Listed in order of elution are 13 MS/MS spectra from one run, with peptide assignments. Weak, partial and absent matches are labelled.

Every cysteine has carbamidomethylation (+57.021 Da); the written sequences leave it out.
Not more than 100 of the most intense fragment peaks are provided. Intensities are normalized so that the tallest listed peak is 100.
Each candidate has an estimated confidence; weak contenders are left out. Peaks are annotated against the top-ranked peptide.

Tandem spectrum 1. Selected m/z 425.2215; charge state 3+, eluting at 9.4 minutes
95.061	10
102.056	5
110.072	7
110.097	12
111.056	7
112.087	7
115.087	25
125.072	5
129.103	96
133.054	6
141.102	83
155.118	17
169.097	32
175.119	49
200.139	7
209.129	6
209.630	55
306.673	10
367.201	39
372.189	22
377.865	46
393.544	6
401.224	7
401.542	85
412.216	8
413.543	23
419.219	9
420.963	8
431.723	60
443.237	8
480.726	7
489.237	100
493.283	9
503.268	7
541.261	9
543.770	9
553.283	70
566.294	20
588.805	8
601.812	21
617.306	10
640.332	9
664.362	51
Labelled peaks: y1 175.119 | y3++ 209.630 | y6++ 367.201 | y7++ 431.723 | y8++ 489.237 | y9++ 553.283 | y10++ 588.805 | b2 169.097 | b4 412.216 | b5 541.261 | b6 640.332 | y3-NH3 401.224 | y5-NH3 617.306 | y8-NH3++ 480.726 | a2 141.102 | prec-H2O+++ 419.219 | internal-AK 200.139 | imm(E) 102.056 | imm(R-NH3) 112.087
Best hit: [Delta:H(2)C(2)]-AAKDEVSESRR (low, 45%)
Precursor neutral mass: 1272.643 Da

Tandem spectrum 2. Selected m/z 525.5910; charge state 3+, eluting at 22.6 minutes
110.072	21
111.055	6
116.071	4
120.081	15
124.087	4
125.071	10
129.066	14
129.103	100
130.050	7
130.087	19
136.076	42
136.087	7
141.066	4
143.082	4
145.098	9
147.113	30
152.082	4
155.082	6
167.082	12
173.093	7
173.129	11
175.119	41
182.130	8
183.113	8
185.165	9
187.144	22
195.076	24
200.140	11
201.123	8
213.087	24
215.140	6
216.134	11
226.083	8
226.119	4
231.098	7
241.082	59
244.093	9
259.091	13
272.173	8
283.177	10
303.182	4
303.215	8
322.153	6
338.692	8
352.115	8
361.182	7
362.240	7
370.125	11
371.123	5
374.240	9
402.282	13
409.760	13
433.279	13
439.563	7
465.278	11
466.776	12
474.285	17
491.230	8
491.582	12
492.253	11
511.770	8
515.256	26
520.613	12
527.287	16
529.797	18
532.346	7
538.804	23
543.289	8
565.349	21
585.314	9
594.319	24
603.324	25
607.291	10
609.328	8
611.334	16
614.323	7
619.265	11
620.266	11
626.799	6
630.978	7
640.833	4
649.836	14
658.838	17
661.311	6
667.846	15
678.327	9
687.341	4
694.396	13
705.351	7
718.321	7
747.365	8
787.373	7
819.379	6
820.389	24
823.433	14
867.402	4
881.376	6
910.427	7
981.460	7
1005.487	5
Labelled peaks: no ion series assigned
Best hit: none found
Precursor neutral mass: 1573.751 Da

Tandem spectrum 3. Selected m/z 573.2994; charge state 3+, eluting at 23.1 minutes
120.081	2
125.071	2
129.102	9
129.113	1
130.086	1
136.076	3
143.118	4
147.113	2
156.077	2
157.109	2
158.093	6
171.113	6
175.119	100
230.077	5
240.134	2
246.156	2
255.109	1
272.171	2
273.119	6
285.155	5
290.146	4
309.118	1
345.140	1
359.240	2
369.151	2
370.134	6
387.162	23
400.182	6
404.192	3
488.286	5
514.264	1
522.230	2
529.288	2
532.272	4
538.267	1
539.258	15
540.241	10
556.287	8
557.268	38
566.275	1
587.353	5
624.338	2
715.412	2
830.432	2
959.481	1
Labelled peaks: y1 175.119 | y2 246.156 | y3 359.240 | y4 488.286 | y5 587.353 | y7 715.412 | y8 830.432 | y9 959.481 | y1-H2O 157.109 | y1-NH3 158.093 | internal-AV-CO 143.118 | internal-AV 171.113 | imm(R) 129.113
Best hit: KGKSEVEEN[Deamidated]GAVEIAR at M+1 (high, 85%)
Monoisotopic mass: 1715.8690 Da; Precursor neutral mass: 1716.876 Da (M+1 peak); Residues whose order the peaks leave open: K1-E7, G10-A11

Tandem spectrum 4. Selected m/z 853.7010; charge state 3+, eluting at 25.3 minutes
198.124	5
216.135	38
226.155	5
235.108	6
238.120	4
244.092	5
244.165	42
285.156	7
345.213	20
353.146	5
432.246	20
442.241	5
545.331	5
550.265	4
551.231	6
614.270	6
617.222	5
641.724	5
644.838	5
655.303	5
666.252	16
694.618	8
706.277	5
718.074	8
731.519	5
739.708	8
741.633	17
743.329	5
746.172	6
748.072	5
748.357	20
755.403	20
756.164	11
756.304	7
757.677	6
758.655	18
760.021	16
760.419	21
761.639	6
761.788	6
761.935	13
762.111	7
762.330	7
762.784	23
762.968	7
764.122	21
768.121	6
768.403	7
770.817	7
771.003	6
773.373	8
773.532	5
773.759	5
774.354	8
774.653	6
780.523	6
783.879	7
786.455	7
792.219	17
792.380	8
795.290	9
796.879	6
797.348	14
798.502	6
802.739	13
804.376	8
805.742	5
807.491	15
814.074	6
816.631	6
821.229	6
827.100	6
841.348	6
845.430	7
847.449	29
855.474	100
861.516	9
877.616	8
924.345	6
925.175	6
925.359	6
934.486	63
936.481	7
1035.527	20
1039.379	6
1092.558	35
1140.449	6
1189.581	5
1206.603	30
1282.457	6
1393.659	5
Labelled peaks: y2 244.165 | y3 345.213 | y4 432.246 | y5 545.331 | y7 760.419 | y8 847.449 | y9 934.486 | y10 1035.527 | y11 1092.558 | y12 1206.603 | b2 216.135 | b5 551.231 | b6 666.252 | b9 924.345 | b10 1039.379 | b12 1282.457 | b12++ 641.724 | b15++ 762.784 | y2-H2O 226.155 | y12-NH3 1189.581 | b2-H2O 198.124 | b3-H3PO4 285.156 | b7-H3PO4 655.303
Best hit: SKS[Phospho]PADSGNDQDANGTSSSQLSTPK (high, 95%)
Monoisotopic mass: 2558.0770 Da; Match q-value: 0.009; Precursor neutral mass: 2558.081 Da; Residues whose order the peaks leave open: S1-K2, S3-A5, S7-N9, Q11-D12, S19-Q20, P24-K25

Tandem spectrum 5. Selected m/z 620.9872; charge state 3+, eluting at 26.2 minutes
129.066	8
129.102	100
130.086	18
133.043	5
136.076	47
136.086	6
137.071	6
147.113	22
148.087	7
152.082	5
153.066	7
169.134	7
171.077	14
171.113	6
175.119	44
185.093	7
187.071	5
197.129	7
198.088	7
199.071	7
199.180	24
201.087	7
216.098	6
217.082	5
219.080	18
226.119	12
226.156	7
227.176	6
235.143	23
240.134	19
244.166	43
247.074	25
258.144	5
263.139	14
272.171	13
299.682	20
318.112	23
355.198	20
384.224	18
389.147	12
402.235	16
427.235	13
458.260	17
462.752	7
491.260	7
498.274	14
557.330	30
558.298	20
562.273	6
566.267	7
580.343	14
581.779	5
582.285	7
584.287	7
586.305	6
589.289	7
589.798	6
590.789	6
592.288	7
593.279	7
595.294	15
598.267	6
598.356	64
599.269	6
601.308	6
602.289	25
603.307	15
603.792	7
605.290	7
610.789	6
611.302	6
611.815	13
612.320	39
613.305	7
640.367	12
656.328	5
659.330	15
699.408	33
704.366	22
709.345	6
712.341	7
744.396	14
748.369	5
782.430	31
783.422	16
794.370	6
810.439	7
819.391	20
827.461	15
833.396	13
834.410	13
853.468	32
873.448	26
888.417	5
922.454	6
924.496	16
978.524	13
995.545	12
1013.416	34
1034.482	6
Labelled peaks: y1 147.113 | y2 244.166 | y4 402.235 | y6 598.356 | y6++ 299.682 | y7 699.408 | y8 827.461 | b4 458.260 | b5 557.330 | b6 704.366 | b7 819.391 | b9 1034.482 | b10++ 581.779 | y1-H2O 129.102 | y1-NH3 130.086 | y2-H2O 226.156 | y4-H2O 384.224 | y6-H2O 580.343 | y8-NH3 810.439 | b6-CH4SO 640.367 | b8-H2O 888.417 | internal-VGT-H2O 240.134 | internal-VGT 258.144 | internal-TPVG 355.198 | b10++ iso1 582.285
Best hit: KTEVVM[Oxidation]N[Deamidated]SQQTPVGTPK (very high, 98%)
Monoisotopic mass: 1859.9299 Da; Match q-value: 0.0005; Precursor neutral mass: 1859.940 Da; Residues whose order the peaks leave open: K1-V4, S8-Q9, P12-V13, G14-T15

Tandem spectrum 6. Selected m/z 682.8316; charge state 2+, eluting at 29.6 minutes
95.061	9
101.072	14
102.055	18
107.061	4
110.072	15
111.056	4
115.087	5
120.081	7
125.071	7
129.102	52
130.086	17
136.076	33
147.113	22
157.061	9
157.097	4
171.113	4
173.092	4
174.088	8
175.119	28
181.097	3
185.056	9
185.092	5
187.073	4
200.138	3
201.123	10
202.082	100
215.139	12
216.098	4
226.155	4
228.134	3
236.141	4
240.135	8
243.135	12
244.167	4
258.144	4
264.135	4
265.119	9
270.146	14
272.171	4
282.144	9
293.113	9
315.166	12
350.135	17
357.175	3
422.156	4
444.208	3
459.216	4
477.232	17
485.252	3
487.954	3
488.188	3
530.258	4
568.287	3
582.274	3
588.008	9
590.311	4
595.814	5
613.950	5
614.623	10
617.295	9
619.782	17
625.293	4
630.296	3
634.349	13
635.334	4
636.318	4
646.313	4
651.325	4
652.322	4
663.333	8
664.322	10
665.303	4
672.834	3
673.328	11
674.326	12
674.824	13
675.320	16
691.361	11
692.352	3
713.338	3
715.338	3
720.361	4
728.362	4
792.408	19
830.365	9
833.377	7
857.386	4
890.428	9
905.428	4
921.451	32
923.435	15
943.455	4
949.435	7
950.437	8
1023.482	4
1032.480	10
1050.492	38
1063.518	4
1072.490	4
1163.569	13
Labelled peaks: y1 147.113 | y4 477.232 | y5 590.311 | y6 691.361 | y7 792.408 | y8 921.451 | y9 1050.492 | y10 1163.569 | b2 202.082 | b3 315.166 | b4 444.208 | y1-H2O 129.102 | y1-NH3 130.086 | y2-NH3 258.144 | y4-H2O 459.216 | y9-H2O 1032.480 | b2-NH3 185.056 | a2 174.088 | internal-NIE 357.175 | imm(Q) 101.072 | imm(E) 102.055
Best hit: SNIEETTIS[Formyl]SQK (low, 45%); SNIEETTISS[Formyl]QK (low, 45%)
Precursor neutral mass: 1363.649 Da

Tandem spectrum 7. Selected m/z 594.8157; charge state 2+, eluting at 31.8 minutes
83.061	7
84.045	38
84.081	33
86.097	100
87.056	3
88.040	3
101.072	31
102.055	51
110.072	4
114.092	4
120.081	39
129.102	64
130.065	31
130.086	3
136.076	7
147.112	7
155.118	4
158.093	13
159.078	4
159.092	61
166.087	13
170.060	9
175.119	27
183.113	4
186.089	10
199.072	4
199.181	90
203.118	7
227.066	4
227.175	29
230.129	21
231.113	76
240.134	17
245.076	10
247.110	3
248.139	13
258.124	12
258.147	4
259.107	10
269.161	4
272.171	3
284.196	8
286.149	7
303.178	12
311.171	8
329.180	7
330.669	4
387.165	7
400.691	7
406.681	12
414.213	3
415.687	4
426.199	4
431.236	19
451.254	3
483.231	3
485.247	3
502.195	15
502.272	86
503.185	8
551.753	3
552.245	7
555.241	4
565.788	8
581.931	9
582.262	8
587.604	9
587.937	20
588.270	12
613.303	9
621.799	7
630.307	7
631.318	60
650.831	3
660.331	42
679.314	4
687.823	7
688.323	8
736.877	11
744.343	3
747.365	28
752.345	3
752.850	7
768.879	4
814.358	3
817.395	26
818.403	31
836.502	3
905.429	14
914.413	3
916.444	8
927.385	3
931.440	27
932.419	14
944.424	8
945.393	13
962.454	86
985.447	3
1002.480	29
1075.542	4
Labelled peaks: y1 175.119 | y6 660.331 | y6++ 330.669 | y7 747.365 | y8 818.403 | y9 905.429 | y10 962.454 | y11 1075.542 | b2 227.175 | b3 284.196 | y1-NH3 158.093 | a2 199.181 | internal-LGS-H2O 240.134 | internal-LGS 258.147 | internal-LGSA 329.180 | imm(L/I) 86.097
Best hit: LLGSASPS[Formyl]SSVR (very low, 30%); LLGSASPSS[Formyl]SVR (very low, 30%); LLGSASPSSS[Formyl]VR (very low, 30%)
Precursor neutral mass: 1187.617 Da

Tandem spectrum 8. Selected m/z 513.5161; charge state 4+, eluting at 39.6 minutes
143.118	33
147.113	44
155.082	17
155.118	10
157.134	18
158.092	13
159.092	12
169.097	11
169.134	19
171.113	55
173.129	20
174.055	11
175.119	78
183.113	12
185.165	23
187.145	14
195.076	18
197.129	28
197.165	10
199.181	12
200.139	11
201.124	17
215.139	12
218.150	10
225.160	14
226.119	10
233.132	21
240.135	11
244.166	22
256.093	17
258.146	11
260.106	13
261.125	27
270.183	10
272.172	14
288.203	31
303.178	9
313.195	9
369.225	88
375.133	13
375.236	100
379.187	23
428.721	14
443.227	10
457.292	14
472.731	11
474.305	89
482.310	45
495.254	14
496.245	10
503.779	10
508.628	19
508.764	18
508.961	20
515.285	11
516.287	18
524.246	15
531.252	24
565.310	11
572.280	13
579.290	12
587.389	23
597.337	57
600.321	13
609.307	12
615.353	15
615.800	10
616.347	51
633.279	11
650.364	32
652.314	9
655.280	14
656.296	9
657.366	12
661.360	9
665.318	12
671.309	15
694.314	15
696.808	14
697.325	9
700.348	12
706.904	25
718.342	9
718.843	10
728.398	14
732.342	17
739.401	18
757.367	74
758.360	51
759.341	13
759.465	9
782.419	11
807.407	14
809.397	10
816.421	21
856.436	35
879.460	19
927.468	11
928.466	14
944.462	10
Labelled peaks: y1 175.119 | y2 288.203 | y3 375.236 | y4 474.305 | y5 587.389 | b2 261.125 | b11++ 696.808 | y1-NH3 158.092 | b2-CH4SO 197.129 | a2 233.132 | prec-H2O++++ 508.764 | internal-DVC 375.133 | internal-KQDA 443.227
Best hit: M[Oxidation]LEKDVCEKQDALVSLR at M+1 (moderate, 80%)
Precursor neutral mass: 2050.035 Da (M+1 peak)

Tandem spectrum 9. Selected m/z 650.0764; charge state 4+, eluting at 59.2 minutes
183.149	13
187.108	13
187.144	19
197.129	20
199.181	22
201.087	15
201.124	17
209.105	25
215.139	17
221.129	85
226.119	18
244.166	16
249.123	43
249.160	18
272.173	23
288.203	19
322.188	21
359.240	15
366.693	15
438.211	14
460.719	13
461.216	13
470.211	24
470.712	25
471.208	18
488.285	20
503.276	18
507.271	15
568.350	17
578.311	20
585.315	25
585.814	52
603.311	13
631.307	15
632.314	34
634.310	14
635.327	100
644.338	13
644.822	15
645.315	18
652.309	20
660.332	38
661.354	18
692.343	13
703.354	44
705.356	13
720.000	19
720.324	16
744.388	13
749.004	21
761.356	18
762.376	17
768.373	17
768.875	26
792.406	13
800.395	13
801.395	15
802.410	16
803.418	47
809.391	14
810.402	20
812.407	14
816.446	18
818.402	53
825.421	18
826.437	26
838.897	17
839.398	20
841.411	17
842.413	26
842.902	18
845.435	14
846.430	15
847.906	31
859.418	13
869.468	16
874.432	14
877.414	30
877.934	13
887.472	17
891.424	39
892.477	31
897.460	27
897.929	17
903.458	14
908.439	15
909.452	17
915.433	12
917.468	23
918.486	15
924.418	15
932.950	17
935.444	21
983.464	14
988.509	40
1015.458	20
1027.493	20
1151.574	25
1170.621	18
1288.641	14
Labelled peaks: y2 288.203 | y3 359.240 | y4 488.285 | y5 603.311 | y6 660.332 | y8 818.402 | y9 917.468 | y10 988.509 | y11 1151.574 | y12 1288.641 | y12++ 644.822 | y15++ 847.906 | y17++ 932.950 | y25+++ 842.413 | b2 209.105 | b3 322.188 | b6 507.271 | b7 578.311 | b8 635.327 | b9++ 366.693 | b10 803.418 | y8-H2O 800.395 | y15-H2O++ 838.897 | y15-NH3++ 839.398 | b19-H2O++ 909.452 | prec-H2O++++ 645.315 | internal-AGP 226.119 | y8-H2O iso1 801.395
Best hit: AHLAGGAGPAVGWYHYAVGTGDEALR at M+1 (very high, 99%)
Monoisotopic mass: 2595.2619 Da; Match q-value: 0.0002; Precursor neutral mass: 2596.276 Da (M+1 peak); Residues whose order the peaks leave open: A4-G6, G12-Y14, G19-T20, L25-R26

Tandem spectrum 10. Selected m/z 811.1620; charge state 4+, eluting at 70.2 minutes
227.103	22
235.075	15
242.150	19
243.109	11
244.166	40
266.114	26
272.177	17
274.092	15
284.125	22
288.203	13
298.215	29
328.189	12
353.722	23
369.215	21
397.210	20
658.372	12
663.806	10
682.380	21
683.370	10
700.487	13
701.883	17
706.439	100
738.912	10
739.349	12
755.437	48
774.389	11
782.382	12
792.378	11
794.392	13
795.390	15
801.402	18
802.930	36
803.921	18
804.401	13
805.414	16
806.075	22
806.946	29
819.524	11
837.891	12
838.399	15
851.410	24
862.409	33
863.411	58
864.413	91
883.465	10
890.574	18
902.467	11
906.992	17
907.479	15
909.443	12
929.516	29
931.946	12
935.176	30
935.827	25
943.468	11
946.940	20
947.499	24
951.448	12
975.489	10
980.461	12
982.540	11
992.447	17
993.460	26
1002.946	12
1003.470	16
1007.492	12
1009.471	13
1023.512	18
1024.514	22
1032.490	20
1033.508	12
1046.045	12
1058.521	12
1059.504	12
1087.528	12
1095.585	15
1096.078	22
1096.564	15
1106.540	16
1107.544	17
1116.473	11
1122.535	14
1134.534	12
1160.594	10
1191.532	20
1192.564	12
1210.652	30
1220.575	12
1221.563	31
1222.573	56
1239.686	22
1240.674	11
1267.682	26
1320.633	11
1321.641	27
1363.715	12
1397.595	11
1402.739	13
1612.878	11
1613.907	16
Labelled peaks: no ion series assigned
Best hit: not identified
Precursor neutral mass: 3240.619 Da

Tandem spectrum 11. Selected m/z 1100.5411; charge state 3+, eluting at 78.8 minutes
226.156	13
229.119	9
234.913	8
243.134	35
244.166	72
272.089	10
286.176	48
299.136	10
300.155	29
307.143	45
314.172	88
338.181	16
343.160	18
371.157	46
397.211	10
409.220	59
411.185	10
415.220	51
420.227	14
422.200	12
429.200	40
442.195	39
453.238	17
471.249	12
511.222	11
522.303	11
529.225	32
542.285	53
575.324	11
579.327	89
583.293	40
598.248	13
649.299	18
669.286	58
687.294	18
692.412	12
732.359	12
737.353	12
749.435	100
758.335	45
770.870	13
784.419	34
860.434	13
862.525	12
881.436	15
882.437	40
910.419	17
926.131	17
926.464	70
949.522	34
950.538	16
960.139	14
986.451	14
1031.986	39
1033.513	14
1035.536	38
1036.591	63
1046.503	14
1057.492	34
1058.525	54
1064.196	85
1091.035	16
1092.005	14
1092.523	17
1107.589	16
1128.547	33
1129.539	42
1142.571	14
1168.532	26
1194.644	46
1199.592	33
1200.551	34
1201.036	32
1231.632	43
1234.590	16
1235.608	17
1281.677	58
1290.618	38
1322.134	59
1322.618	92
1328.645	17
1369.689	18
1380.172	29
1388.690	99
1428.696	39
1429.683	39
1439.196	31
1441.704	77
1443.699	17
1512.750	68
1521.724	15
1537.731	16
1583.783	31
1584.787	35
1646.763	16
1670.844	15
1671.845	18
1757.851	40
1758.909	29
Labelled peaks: y2 244.166 | y5 575.324 | y11 1231.632 | y20++ 1142.571 | y23++ 1322.134 | y28++ 1584.787 | b2 243.134 | b4 471.249 | b5 542.285 | y2-H2O 226.156 | y24-H2O++ 1369.689 | b4-H2O 453.238 | b8-H2O 881.436 | b8-H2O iso1 882.437
Best hit: ELLDALPM[Oxidation]DAYTHGCILHPELTTDSMIPK at M+2 (high, 85%)
Monoisotopic mass: 3296.5767 Da; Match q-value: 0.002; Precursor neutral mass: 3298.601 Da (M+2 peak); Residues whose order the peaks leave open: L3-D4, P7-D9, A10-H18, P19-D24, S25-I27, P28-K29

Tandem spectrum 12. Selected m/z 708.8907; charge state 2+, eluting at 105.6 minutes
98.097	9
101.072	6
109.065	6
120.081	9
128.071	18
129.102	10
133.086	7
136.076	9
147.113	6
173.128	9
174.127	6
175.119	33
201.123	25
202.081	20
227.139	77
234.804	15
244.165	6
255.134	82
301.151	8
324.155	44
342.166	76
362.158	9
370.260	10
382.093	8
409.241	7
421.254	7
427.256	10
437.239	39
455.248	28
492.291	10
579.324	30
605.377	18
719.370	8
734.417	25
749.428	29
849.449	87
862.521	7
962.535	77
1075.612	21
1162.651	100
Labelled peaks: y1 175.119 | y3 421.254 | y4 492.291 | y5 605.377 | y6 734.417 | y7 849.449 | y8 962.535 | y9 1075.612 | y10 1162.651 | b2 255.134 | b3 342.166 | b4 455.248 | b3-H2O 324.155 | b4-H2O 437.239 | a1 98.097 | a2 227.139 | a4 427.256 | internal-SL-CO 173.128 | internal-SL 201.123 | imm(F) 120.081
Best hit: [Delta:H(2)C(2)]-VESLLDELAFVR (high, 85%)
Monoisotopic mass: 1415.7660 Da; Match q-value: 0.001; Precursor neutral mass: 1415.767 Da; Residues whose order the peaks leave open: V1-E2, F10-V11

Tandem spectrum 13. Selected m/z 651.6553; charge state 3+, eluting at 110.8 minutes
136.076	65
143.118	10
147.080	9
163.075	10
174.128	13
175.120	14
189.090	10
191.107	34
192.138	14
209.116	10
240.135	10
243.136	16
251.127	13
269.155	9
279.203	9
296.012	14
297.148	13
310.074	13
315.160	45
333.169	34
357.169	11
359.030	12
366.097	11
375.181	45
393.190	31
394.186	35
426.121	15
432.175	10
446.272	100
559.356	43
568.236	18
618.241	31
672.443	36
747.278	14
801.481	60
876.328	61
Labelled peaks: y1 175.120 | y4 446.272 | y5 559.356 | y6 672.443 | y7 801.481 | b3 432.175 | b5 618.241 | b6 747.278 | b7 876.328 | internal-LE 243.136 | imm(Y) 136.076
Best hit: [Delta:H(2)C(2)]-EFEGEEEYLEILGITR (high, 85%)
Monoisotopic mass: 1951.9415 Da; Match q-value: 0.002; Precursor neutral mass: 1951.944 Da; Residues whose order the peaks leave open: E1-E3, G4-E5, Y8-L9, G13-T15

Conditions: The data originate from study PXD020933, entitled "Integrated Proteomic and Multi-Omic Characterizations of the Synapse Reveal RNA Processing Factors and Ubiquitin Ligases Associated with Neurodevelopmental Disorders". Species listed for the study: Homo sapiens and Mus musculus. The proteins had been digested by trypsin. Precursors were fragmented using HCD; instrument: Q Exactive.